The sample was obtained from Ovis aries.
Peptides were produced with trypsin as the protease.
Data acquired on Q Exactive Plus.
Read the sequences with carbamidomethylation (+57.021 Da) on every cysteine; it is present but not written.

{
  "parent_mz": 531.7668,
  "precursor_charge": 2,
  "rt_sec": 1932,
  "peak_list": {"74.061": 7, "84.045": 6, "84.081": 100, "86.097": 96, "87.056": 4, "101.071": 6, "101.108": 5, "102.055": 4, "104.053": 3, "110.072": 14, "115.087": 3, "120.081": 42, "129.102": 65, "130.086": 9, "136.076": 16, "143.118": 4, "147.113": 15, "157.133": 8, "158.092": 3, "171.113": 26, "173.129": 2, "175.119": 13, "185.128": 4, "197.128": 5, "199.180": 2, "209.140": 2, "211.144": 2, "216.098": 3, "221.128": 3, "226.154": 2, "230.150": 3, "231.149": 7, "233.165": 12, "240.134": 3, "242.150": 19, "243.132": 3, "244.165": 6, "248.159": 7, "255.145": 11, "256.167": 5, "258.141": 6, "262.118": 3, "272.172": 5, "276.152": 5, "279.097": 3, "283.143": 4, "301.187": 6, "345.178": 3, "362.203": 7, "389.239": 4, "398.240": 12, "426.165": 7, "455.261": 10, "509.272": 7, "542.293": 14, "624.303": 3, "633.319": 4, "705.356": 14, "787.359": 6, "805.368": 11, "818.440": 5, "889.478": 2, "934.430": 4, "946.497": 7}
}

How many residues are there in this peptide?
Its length is 8 residues.

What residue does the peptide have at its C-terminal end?
K (lysine).

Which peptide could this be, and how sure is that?
KFYDFNTK
Confidence in the match: firm

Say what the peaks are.
74.061 is imm T, 84.081 is imm K-NH3, 87.056 is imm N, 101.108 is a1+, 120.081 is imm F, 129.102 is y1-H2O+, 130.086 is y1-NH3+, 136.076 is imm Y, 147.113 is y1+, 230.150 is y2-H2O+, 248.159 is y2+, 345.178 is y3-NH3+, 362.203 is y3+, 509.272 is y4+, 624.303 is y5+, 787.359 is y6+, 934.430 is y7+

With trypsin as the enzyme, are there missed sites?
The sequence shows 1: after K1.

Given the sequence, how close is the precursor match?
Using the theoretical m/z of 531.7664, one obtains an error of +0.8 ppm.

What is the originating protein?
GLIPR1 like 1 (GLIPR1L1, A0AC11AZA1), residues 166 to 173; number of other genes with the same peptide: 1.

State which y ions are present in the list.
y1, y2, y3, y4, y5, y6 and y7.